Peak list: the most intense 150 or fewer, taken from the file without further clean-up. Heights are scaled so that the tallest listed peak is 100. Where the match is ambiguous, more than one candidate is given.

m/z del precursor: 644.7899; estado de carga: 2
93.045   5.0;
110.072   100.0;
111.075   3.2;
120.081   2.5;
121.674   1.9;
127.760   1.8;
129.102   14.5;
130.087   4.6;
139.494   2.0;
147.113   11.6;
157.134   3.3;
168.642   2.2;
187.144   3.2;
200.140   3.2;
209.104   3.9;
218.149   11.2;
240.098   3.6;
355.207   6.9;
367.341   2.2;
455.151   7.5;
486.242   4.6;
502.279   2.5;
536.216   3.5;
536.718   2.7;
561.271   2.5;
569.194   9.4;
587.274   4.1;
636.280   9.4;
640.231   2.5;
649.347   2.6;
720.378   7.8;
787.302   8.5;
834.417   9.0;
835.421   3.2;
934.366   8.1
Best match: DSDHNAFFHAK (prob. 0.99)
Molecular formula: C57H77N17O18 | Precursor mass error: +1.5 ppm | Matched intensity: 90% | Backbone bonds with an ion: 9 of 10 | Organism: Helicobacter pylori | Precursor neutral mass: 1287.565 Da
Peak identities: y(1) at 147.113, y(2) at 218.149, y(3) at 355.207, y(4) at 502.279, y(5) at 649.347, y(6) at 720.378, y(7) at 834.417, y(8)(2+) at 486.242, y(10)(2+) at 587.274, b(4) at 455.151, b(5) at 569.194, b(6) at 640.231, b(7) at 787.302, b(8) at 934.366, b(9)(2+) at 536.216, y(1)-H2O at 129.102, y(1)-NH3 at 130.087, y(2)-H2O at 200.140, prec-NH3(2+) at 636.280, internal HA at 209.104, imm H at 110.072, imm F at 120.081, imm H+i at 111.075, b(9)(2+)+i at 536.718, y(7)+i at 835.421

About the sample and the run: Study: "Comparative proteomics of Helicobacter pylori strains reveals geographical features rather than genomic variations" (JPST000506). The sample: organism: Helicobacter pylori. enzyme=trypsin.